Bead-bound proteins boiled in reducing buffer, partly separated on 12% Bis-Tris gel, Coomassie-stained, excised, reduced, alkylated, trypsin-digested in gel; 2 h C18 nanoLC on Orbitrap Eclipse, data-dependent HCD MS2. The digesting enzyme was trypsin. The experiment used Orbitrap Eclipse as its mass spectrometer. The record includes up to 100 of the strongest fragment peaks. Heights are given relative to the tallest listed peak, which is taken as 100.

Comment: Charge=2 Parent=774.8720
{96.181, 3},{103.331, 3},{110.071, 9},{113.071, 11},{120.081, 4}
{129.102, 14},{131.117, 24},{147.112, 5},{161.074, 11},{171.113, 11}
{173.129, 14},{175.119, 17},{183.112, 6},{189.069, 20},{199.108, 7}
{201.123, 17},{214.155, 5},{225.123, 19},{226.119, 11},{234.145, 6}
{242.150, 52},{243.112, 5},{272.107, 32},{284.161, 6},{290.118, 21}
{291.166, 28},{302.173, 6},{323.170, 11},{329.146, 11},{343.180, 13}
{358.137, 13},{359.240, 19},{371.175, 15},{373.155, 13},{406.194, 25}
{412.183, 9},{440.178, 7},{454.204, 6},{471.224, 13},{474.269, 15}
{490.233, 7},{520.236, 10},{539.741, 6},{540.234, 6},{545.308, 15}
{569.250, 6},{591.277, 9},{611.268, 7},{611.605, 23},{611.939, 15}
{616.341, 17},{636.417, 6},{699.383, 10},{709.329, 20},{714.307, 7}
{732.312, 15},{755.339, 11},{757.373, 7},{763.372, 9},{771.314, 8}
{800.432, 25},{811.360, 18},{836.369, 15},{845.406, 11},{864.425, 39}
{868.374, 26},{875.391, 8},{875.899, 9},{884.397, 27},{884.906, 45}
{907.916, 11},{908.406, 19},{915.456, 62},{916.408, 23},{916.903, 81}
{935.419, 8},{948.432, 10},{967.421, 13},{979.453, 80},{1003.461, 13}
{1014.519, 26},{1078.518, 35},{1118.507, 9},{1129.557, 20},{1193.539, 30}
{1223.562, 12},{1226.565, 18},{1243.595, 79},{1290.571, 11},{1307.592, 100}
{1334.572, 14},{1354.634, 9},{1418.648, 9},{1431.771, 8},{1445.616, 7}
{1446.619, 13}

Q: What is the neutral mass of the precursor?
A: Computed: 1547.729 Da. Method: (m/z − 1.00728) × 2.

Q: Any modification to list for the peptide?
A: Yes, namely oxidation on M8.

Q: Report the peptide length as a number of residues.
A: A total of 14 residues.

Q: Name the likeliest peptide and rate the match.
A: IQNDVDTM[Oxidation]AADALR
Estimated confidence: firm

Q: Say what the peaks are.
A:
y1 175.119
a2 214.155
b2-NH3 225.123
b2 242.150
internal-M[Oxidation]AA 290.118
internal-NDV 329.146
internal-QND 358.137
y3 359.240
b4 471.224
y4 474.269
y9 2+ 490.233
y5 545.308
y6 616.341
y7-CH4SO 699.383
y13-H2O 2+ 709.329
y7 763.372
y8 864.425
y9-CH4SO 915.456
y9 979.453
y10-CH4SO 1014.519
y10 1078.518
y11 1193.539
y12-CH4SO 1243.595
y12-NH3 1290.571
y12 1307.592

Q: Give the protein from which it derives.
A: P-type Ca(2+) transporter (TGRH88_074790, A0A7J6K4B9), residues 684 to 697 (shared; other genes: 1).

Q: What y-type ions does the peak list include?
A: y1, y3, y4, y5, y6, y7, y8, y9, y10, y11 and y12.

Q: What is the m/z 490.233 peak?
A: Peak at m/z 490.233, assigned y9 2+: the last 9 residues (DTMAADALR), charge 2+.